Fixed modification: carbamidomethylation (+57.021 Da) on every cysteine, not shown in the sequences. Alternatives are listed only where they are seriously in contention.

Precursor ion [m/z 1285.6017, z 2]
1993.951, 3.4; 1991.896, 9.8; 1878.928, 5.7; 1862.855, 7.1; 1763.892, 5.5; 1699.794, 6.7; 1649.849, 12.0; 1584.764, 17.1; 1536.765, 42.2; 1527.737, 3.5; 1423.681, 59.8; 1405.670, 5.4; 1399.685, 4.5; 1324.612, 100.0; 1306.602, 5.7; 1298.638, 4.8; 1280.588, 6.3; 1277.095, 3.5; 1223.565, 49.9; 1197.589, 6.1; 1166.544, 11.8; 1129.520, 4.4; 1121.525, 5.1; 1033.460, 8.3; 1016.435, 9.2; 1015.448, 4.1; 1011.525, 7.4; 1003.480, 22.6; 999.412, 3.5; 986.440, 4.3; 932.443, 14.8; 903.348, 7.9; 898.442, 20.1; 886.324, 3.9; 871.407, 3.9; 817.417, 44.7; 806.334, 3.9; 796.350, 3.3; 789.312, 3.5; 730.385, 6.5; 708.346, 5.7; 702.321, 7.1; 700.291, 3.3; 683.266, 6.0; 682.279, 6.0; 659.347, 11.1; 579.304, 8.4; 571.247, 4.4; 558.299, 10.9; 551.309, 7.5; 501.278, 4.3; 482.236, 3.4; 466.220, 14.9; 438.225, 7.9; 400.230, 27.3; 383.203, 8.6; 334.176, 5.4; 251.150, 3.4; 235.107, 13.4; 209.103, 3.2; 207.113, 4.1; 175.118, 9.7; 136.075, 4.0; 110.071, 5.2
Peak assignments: y1 +R at 175.118, y4 +YGS at 482.236, y6 +GY at 702.321, y8 +PV at 898.442, y9 +L at 1011.525, y11 +GE at 1197.589, y12 +T at 1298.638, y13 +T at 1399.685, y15 +GA at 1527.737, y16 +G at 1584.764, y17 +N(deam) at 1699.794, y18 +Y at 1862.855, y19 +E at 1991.896, y21^2 +HI at 1121.525, b4 at 466.220, b5 +I at 579.304, b6 +E at 708.346, b7 +Y at 871.407, b8 +N(deam) at 986.440, a4 at 438.225, a5 at 551.309, parent-17^2 at 1277.095, imm H at 110.071, imm Y at 136.075
Rank 1: WAAHIEYN(deam)GGATTGELPVGYYGSR
Confidence in the match: 99%
Modifications: deamidation on N8 | Chemical formula: C116H164N30O37 | Error: +0.6 ppm | Intensity explained: 24% | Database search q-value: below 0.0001 | Measured neutral mass: 2569.189 Da

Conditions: Source species: Prevotella intermedia ATCC 25611 = DSM 20706. Experimental condition: strain: ATCC 25611. Cleavage enzyme: trypsin. Instrument for these spectra: Orbitrap Fusion Lumos.